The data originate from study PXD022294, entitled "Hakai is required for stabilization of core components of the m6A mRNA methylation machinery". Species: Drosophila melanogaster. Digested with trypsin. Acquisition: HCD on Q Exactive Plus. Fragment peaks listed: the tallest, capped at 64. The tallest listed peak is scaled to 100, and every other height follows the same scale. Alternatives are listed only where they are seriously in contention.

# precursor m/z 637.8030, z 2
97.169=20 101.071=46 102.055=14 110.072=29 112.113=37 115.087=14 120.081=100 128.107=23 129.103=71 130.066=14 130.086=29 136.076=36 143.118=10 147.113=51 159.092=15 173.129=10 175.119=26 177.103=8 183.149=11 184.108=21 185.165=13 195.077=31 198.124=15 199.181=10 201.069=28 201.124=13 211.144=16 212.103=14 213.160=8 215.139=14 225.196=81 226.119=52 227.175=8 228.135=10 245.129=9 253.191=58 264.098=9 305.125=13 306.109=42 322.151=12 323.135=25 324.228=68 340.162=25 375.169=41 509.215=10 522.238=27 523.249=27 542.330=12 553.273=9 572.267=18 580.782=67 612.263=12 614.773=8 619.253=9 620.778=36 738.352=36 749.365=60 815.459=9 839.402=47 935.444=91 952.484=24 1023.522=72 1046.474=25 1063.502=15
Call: NPQWLNFC[Nethylmaleimide]K
Certainty: firm
Precursor error: +0.1 ppm
Bond coverage: 7 of 8
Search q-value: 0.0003
Protein match: Nucleolar pre-ribosomal-associated protein 1 (Dmel\CG12499, Q9VD07)
Annotated peaks:
immonium Q 101.071
immonium F 120.081
y1-H2O 129.103
y1-NH3 130.086
y1 147.113
immonium W 159.092
a2 184.108
b2-NH3 195.077
b2 212.103
b3-H2O 322.151
b3-NH3 323.135
b3 340.162
y2 375.169
b4-NH3 509.215
y3 522.238
y8-NH3++ 572.267
y8++ 580.782
y4-NH3 619.253
y5 749.365
y6 935.444
y7-NH3 1046.474
y7 1063.502